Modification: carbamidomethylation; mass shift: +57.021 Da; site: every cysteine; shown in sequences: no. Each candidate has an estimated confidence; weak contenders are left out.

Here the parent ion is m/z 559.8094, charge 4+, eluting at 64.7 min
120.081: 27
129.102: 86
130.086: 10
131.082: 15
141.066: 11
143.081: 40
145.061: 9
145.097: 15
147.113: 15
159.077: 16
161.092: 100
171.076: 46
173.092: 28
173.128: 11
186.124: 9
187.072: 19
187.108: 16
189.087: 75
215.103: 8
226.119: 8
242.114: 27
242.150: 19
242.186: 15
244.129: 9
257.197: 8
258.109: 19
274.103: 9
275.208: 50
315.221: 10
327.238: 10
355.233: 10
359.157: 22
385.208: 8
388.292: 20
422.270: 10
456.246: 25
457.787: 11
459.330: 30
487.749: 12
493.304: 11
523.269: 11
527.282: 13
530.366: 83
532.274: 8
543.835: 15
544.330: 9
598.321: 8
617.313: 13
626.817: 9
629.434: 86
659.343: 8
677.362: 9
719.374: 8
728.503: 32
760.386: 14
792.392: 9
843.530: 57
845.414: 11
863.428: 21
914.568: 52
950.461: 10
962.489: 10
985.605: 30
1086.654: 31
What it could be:
1. TSADSGKLFGSVTAADVVAAIKK (0.99)
PTMs: none
Molecular formula: C98H166N26O33
Theoretical neutral mass: 2235.2111 Da
Precursor error: -1.1 ppm
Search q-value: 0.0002
Species: Mycobacterium tuberculosis
Observed mass: 2235.208 Da
Residues the ladder does not order: T1-S2, A3-L8, F9-V12
Assigned peaks:
120.081: 27 imm F
129.102: 86 y1-H2O
130.086: 10 y1-NH3
131.082: 15 int SA-CO
141.066: 11 int SA-H2O
143.081: 40 int AA
145.061: 9 int SG
145.097: 15 int TA-CO
147.113: 15 y1
159.077: 16 int SA
161.092: 100 a2
171.076: 46 b2-H2O
173.092: 28 int TA
173.128: 11 n/a
186.124: 9 int GK
187.072: 19 int AD
187.108: 16 int SV
189.087: 75 b2
215.103: 8 int DV
226.119: 8 int GSV-H2O
242.114: 27 b3-H2O
242.150: 19 int VAA
242.186: 15 int KL
244.129: 9 int GSV
257.197: 8 y2-H2O
258.109: 19 int AAD
274.103: 9 int SAD
275.208: 50 y2
315.221: 10 y6^2+
327.238: 10 n/a
355.233: 10 int VAAI
359.157: 22 int TAAD
385.208: 8 int ADVV
388.292: 20 y3
422.270: 10 y8^2+
456.246: 25 n/a
457.787: 11 y9^2+
459.330: 30 y4
487.749: 12 n/a
493.304: 11 y10^2+
523.269: 11 n/a
527.282: 13 n/a
530.366: 83 y5
532.274: 8 n/a
543.835: 15 y11^2+
544.330: 9 y11^2+ 13C
598.321: 8 n/a
617.313: 13 b13-H2O^2+
626.817: 9 n/a
629.434: 86 y6
659.343: 8 n/a
677.362: 9 n/a
719.374: 8 n/a
728.503: 32 y7
760.386: 14 b8
792.392: 9 n/a
843.530: 57 y8
845.414: 11 b18-NH3^2+
863.428: 21 n/a
914.568: 52 y9
950.461: 10 n/a
962.489: 10 n/a
985.605: 30 y10
1086.654: 31 y11

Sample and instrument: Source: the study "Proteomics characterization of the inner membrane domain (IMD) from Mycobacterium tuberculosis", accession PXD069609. The sample analysed here came from Mycobacterium tuberculosis TBR27. enzyme=trypsin. The instrument used was Q Exactive.